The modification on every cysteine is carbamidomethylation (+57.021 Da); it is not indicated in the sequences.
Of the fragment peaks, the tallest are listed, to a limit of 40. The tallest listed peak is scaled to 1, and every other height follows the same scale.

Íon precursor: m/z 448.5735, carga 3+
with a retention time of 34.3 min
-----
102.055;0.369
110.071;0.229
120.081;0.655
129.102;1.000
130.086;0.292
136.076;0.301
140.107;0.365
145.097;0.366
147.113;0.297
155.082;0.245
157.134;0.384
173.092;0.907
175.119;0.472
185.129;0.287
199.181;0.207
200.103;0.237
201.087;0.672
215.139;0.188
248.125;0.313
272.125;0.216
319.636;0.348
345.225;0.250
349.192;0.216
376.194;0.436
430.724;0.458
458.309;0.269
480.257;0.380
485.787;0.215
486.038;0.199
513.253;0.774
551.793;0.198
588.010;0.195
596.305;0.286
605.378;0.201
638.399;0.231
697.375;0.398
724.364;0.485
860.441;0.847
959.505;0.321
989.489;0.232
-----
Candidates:
  AEAIVYK[Propionyl]HGSGR (strong)
Mods: propionylation on K7 | Elemental formula: C59H94N18O18 | Bonds covered: 8 of 11 | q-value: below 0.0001 | Species: Homo sapiens | Observed mass: 1342.699 Da | Residues the ladder does not order: A1-E2, G9-G11
Identified fragments: imm E at 102.055, imm H at 110.071, imm Y at 136.076, int(AI-CO) at 157.134, a2 at 173.092, y1 at 175.119, int(AI) at 185.129, b2 at 201.087, y5-H2O 2+ at 248.125, b3 at 272.125, y6 2+ at 349.192, y4 at 376.194, y7 2+ at 430.724, y8 2+ at 480.257, y5 at 513.253, y6 at 697.375, y7 at 860.441, y8 at 959.505

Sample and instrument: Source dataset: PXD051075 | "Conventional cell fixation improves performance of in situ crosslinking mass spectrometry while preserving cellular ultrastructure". The study's record names Escherichia coli and Homo sapiens. Sample details: strain: A549; material: cells; treatment: 4% formaldehyde fixation; dose: 1 mM labeling reagent; time: 30 min labeling; medium: Ham's F-12K with 10% FBS. Digestion enzyme: trypsin. These are HCD spectra acquired on Orbitrap Eclipse.